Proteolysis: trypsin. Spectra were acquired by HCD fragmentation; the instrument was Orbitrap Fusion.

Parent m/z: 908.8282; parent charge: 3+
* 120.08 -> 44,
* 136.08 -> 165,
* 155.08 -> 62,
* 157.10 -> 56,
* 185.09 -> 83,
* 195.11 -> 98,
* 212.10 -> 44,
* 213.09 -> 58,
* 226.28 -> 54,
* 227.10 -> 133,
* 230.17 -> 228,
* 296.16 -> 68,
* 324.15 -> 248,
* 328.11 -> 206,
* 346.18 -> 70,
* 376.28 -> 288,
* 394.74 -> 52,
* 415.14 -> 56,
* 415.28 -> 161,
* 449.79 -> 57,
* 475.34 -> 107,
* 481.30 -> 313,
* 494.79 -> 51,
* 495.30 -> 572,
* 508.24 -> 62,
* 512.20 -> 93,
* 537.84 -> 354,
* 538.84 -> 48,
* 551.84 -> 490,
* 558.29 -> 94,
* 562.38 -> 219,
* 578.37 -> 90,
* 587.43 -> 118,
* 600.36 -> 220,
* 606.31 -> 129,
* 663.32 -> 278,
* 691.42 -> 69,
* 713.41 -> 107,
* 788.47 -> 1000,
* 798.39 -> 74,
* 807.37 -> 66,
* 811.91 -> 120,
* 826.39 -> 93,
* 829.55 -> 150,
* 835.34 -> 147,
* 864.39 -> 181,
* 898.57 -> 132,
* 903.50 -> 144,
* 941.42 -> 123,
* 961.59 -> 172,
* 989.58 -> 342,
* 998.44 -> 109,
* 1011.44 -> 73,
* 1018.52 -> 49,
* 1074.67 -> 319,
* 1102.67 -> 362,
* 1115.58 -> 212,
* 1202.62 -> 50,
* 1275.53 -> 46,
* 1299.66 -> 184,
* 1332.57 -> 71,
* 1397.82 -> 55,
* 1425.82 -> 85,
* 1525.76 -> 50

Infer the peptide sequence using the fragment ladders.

Precursor (3+) at m/z 908.8282: neutral mass 2723.463 Da.

The y ions, taken from the C-terminus, build up from water plus a proton (19.018):
y1 376.28: +357.26 = K(+229.16)
y2 475.34: +99.06 = V
y3 562.38: +87.04 = S
y4 691.42: +129.04 = E
y5 788.47: +97.05 = P
y6 903.50: +115.03 = D
y7 1018.52: +115.02 = D
y8 1115.58: +97.06 = P
y9 1202.62: +87.04 = S
y10 1299.66: +97.04 = P
y12 1525.76: +226.10 = a gap that may be E + P (this step gives no order)
Step from the final y ion to the whole peptide (MH+): 1198.71 = a stretch that the mass alone does not identify

b ions: N-terminus first, starting mass one proton (1.007):
b1 587.43: +586.42 = K(+229.16) with the terminal +229.16
b3 829.55: +242.12 = a gap that may be E + L/I, or N + Q (this step gives no order)
b4 989.58: +160.03 = C(+57.02)
b5 1102.67: +113.09 = L/I
b? 1425.82: +323.15 = a gap that may be H + W (this step gives no order)

From b 1102.67, y 1525.76 and the neutral mass: 97.05 = P

Result: (tmt)-K(tmt)(242.12 Da)C(cam)LP(226.10 Da)PSPDDPESVK(tmt), incomplete where a mass is shown. L is written for L/I.

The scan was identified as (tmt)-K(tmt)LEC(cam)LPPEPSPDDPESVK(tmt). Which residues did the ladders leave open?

The gap of 242.12 is LE, calculated 242.127.
The gap of 226.10 is PE, calculated 226.095.
The whole peptide comes to 2723.466 Da, against 2723.463 measured.

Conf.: 0.99
Annotated peaks: 376.28 = y1; 475.34 = y2; 562.38 = y3; 691.42 = y4; 788.47 = y5; 394.74 = y5++; 903.50 = y6; 1018.52 = y7; 1115.58 = y8; 558.29 = y8++; 1202.62 = y9; 1299.66 = y10; 1525.76 = y12; 811.91 = y13++; 587.43 = b1; 829.55 = b3; 415.28 = b3++; 989.58 = b4; 495.30 = b4++; 1102.67 = b5; 551.84 = b5++; 600.36 = b6++; 1425.82 = b8; 713.41 = b8++; 961.59 = a4; 1074.67 = a5; 1397.82 = a8; 157.10 = int PS-CO; 185.09 = int PS; 195.11 = int PP; 213.09 = int PD; 227.10 = int PE; 324.15 = int PPE; 328.11 = int PDD; 415.14 = int SPDD; 508.24 = int PPEPS; 512.20 = int PSPDD; 230.17 = tag ion